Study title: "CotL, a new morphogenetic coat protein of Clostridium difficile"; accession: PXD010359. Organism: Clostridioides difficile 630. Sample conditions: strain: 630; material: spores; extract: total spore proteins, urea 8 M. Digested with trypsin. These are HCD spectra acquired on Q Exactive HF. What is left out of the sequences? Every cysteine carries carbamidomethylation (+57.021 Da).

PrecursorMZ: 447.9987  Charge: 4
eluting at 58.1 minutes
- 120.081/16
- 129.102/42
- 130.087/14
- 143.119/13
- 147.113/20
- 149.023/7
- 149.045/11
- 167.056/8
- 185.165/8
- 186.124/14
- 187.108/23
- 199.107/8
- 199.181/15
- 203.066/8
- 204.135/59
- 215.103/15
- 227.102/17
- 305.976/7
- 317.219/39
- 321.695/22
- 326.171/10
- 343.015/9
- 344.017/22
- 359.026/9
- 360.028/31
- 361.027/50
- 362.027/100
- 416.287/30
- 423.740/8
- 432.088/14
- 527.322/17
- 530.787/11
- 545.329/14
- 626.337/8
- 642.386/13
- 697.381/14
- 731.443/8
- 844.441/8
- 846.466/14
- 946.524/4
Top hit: KFKDIVDVDSPEVLGK (confident)
Mods: none; Chemical formula: C81H133N19O26; Calculated monoisotopic mass: 1787.9669 Da; Error: -0.7 ppm; Share of listed intensity explained: 57%; Cleavages seen: 10 of 15; Neutral mass: 1787.966 Da
What each peak is: y1 = 147.113; y2 = 204.135; y3 = 317.219; y4 = 416.287; y5 = 545.329; y6 = 642.386; y6 2+ = 321.695; y8 = 844.441; b6 = 731.443; b7 = 846.466; b7 2+ = 423.740; b9 2+ = 530.787; y1-H2O = 129.102; y1-NH3 = 130.087; y2-H2O = 186.124; y2-NH3 = 187.108; y5-H2O = 527.322; internal-PE-CO = 199.107; internal-DS = 203.066; internal-VD = 215.103; internal-PE = 227.102; internal-PEV = 326.171; immonium F = 120.081